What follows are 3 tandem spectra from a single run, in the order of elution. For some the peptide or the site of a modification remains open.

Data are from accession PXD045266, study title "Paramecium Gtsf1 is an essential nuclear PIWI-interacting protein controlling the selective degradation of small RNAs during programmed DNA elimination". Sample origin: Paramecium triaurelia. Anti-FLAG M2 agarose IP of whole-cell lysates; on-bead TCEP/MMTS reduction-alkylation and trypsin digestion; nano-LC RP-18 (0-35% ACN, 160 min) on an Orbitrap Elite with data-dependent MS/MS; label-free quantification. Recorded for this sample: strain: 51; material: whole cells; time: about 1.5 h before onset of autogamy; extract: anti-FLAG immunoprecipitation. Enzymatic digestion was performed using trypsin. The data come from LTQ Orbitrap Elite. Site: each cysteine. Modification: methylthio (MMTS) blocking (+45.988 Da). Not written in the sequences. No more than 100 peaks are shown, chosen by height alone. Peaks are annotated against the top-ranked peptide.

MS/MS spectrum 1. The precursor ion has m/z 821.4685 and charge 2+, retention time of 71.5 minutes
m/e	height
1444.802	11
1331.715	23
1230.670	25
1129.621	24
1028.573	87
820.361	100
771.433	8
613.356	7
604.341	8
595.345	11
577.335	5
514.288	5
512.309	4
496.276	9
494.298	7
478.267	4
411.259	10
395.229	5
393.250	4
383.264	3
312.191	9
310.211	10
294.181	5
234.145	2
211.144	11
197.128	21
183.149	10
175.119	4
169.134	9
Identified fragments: a2 (169.134), y1 (175.119), internal PL-CO (183.149), b2 (197.128), internal PL (211.144), internal PLT-H2O (294.181), b3 (310.211), internal PLT (312.191), a4 (383.264), b4-H2O (393.250), b4 (411.259), b5-H2O (494.298), b5 (512.309), internal PLTTT (514.288), b6-H2O (595.345), y5 (604.341), b6 (613.356), y14++ (771.433), y9 (1028.573), y10 (1129.621), y11 (1230.670), y12 (1331.715), y13 (1444.802)
Proposed peptide: VPLTTTPLVDSQITR with an M+1 precursor (confidence 99%)
Monoisotopic mass: 1639.9145 Da | Backbone bonds with an ion: 8 of 14 | Residues the ladder does not order: P7-D10, S11-T14

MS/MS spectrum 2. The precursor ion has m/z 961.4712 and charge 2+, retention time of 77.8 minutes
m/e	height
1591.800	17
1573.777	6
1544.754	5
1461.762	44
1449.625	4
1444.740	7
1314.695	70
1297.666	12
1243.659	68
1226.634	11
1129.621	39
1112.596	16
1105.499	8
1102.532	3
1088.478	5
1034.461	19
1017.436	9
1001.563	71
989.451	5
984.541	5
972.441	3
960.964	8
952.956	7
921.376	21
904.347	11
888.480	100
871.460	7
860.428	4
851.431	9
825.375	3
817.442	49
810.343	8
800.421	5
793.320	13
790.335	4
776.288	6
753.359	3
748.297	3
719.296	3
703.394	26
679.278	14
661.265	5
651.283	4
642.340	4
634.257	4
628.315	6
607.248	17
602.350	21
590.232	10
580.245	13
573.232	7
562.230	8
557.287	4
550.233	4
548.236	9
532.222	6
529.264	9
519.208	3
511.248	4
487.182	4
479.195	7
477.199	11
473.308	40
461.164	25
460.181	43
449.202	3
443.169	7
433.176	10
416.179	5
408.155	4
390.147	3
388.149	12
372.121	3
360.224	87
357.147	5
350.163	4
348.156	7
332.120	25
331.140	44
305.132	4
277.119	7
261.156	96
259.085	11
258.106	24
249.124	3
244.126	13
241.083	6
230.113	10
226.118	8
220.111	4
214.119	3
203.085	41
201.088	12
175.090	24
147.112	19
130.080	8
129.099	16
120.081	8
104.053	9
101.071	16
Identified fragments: no assignments
Proposed peptide: unassigned

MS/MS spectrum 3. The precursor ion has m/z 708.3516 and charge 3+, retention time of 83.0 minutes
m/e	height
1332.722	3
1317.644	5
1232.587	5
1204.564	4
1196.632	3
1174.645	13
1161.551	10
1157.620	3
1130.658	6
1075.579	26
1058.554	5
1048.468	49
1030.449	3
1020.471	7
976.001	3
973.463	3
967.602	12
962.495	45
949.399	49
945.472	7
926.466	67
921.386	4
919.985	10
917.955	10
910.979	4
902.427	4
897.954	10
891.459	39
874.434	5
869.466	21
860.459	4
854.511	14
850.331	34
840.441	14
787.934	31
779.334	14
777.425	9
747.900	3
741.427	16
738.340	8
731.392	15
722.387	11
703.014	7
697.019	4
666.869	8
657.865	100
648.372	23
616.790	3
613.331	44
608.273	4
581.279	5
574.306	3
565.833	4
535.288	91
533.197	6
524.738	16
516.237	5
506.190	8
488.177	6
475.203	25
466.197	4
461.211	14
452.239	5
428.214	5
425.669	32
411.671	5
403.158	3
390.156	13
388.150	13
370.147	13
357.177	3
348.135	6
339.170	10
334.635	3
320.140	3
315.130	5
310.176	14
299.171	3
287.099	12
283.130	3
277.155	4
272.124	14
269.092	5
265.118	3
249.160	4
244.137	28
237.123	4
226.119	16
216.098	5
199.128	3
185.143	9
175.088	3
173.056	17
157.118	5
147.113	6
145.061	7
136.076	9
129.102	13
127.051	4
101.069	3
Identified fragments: no assignments
Proposed peptide: unidentified